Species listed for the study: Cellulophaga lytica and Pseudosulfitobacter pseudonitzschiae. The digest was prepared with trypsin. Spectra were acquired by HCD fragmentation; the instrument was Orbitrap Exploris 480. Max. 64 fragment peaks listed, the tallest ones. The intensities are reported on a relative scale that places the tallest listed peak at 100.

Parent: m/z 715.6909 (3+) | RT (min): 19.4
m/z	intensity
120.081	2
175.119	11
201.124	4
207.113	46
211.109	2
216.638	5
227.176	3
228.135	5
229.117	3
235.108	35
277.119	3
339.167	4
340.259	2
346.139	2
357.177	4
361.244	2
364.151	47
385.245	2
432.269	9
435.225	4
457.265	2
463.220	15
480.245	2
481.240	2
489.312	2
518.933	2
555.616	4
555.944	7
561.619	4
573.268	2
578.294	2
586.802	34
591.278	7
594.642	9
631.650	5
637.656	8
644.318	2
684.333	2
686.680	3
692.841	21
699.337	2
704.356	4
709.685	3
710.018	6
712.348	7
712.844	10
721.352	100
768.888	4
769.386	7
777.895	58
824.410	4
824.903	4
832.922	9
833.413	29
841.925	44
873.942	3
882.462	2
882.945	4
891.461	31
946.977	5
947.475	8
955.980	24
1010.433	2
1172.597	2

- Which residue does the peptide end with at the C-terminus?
  Arginine, R.

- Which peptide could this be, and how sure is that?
    SFEVQIGPDKGHTAMDTRR	0.99

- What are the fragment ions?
  721.352: y13++; 777.895: y14++; 364.151: b3; 207.113: a2; 841.925: y15++; 235.108: b2; 586.802: y10++; 891.461: y16++; 833.413: y15-NH3++; 955.980: y17++; 692.841: y12++; 463.220: b4; 175.119: y1; 712.844: y13-NH3++; 432.269: y3; 832.922: y15-H2O++; 594.642: y16+++; 637.656: y17+++; 947.475: y17-NH3++; 712.348: y13-H2O++; 591.278: b5; 769.386: y14-NH3++; 710.018: prec-NH3+++; 946.977: y17-H2O++; 228.135: VQ internal; 216.638: y3++; 704.356: b6; 339.167: EVQ-H2O internal; 882.945: y16-NH3++; 357.177: EVQ internal; 768.888: y14-H2O++; 435.225: a4; 201.124: EV-CO internal; 709.685: prec-H2O+++; 686.680: y18+++; 277.119: FE internal; 229.117: EV internal; 578.294: y10-NH3++; 120.081: imm. F; 211.109: EV-H2O internal; 346.139: b3-H2O; 573.268: b5-H2O; 1172.597: y10; 684.333: y12-NH3++; 644.318: y11++